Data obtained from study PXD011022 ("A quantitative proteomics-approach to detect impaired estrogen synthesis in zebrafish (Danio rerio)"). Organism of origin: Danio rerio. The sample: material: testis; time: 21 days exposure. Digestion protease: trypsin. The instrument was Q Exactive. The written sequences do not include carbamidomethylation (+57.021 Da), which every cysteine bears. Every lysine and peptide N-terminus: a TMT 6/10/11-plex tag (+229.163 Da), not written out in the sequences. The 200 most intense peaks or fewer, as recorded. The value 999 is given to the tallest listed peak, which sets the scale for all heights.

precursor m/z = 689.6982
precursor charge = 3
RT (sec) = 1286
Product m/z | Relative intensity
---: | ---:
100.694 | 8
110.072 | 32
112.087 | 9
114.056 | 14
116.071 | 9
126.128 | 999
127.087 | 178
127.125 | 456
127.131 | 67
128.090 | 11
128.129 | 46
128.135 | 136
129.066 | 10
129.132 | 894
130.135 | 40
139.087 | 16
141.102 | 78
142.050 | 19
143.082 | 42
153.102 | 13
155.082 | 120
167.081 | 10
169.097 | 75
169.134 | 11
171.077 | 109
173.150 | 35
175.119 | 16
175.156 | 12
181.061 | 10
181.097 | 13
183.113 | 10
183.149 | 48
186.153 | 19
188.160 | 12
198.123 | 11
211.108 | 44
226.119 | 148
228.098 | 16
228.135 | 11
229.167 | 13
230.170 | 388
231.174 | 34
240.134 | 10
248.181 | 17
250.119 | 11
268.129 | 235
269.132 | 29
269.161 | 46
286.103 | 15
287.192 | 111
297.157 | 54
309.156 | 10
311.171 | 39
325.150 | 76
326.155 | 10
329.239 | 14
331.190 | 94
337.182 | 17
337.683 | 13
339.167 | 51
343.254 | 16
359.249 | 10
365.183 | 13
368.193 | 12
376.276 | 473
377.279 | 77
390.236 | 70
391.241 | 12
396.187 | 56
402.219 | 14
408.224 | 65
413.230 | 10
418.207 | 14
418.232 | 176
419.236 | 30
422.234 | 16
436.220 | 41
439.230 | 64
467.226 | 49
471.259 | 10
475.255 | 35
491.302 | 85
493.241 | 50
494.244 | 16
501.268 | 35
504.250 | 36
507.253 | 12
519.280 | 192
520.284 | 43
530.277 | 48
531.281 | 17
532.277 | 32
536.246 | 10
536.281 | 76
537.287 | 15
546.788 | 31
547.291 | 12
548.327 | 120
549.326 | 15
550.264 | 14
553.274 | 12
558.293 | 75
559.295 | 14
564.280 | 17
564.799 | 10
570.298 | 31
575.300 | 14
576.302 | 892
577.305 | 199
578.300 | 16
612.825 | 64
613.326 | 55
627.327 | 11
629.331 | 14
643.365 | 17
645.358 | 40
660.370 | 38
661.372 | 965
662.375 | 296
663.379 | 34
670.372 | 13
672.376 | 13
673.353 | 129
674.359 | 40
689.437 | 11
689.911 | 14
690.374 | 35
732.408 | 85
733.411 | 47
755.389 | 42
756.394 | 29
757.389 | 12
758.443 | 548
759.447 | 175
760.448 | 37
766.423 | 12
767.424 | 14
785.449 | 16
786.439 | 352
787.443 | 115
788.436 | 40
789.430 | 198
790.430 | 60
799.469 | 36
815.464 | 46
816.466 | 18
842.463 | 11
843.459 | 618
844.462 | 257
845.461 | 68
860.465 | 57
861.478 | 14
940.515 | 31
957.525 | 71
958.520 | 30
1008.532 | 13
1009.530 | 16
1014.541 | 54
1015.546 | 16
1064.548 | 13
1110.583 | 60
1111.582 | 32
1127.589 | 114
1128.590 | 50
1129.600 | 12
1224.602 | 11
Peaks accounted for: y1 +K (376.28); y2 +D (491.30); y3 +G (548.33); y4 +P[Oxidation] (661.37); y4^2 (331.19); y5 +A (732.41); y6 +G (789.43); y7 +A (860.47); y8 +P (957.53); y9 +G (1014.54); y10 +P[Oxidation] (1127.59); y11^2 +P (612.83); b1 +G (287.19); b2 +M (418.23); b3 +T (519.28); b4 +G (576.30); b5 +P (673.35); b6 +I (786.44); b7 +G (843.46); b8 +P (940.52); b10 +P[Oxidation]G (1110.58); y1-NH3 (359.25); y4-H2O (643.37); y7-H2O (842.46); b3-H2O (501.27); b4-H2O (558.29); a2 (390.24); a5 (645.36); a6 (758.44); a7 (815.46); int GP-CO (127.09); int AG (129.07); int PA-CO (141.10); int P[Oxidation]G-CO (143.08); int GP (155.08); int PA (169.10); int P[Oxidation]G (171.08); int PP[Oxidation]-CO (183.11); int PP[Oxidation] (211.11); int GPA (226.12); int GPP[Oxidation] (268.13); int P[Oxidation]GD (286.10); int PAGA (297.16); int GPP[Oxidation]G (325.15); int P[Oxidation]GPA (339.17); int PP[Oxidation]GP (365.18); int P[Oxidation]GPAG (396.19); int PP[Oxidation]GPA (436.22); int P[Oxidation]GPAGA (467.23); int PP[Oxidation]GPAG (493.24); cleaved tag (230.17); reporter (126.13); reporter (127.13); reporter (127.13); reporter (128.13); reporter (128.14); reporter (129.13); reporter (130.14); int GP-CO isotope (128.09); cleaved tag isotope (231.17); int GPP[Oxidation] isotope (269.13); int GPP[Oxidation]G isotope (326.16); y1 isotope (377.28); a2 isotope (391.24); b2 isotope (419.24); int PP[Oxidation]GPAG isotope (494.24); b3 isotope (520.28); y3 isotope (549.33); b4-H2O isotope (559.30); b4 isotope (577.31); y11^2 isotope (613.33); y4 isotope (662.38); y4 2nd isotope (663.38); b5 isotope (674.36); y5 isotope (733.41); a6 isotope (759.45); a6 2nd isotope (760.45); b6 isotope (787.44); y6 isotope (790.43); a7 isotope (816.47); b7 isotope (844.46); b7 2nd isotope (845.46); y8 isotope (958.52); y9 isotope (1015.55); b10 isotope (1111.58); y10 isotope (1128.59); y10 2nd isotope (1129.60)
Top candidate: GMTGPIGPP[Oxidation]GPAGAP[Oxidation]GDK
Assignment confidence: good
PTMs: oxidation on P9 and oxidation on P15
Explained intensity: 88%
Backbone bonds with an ion: 17 of 17
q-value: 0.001
Observed mass: 2066.073 Da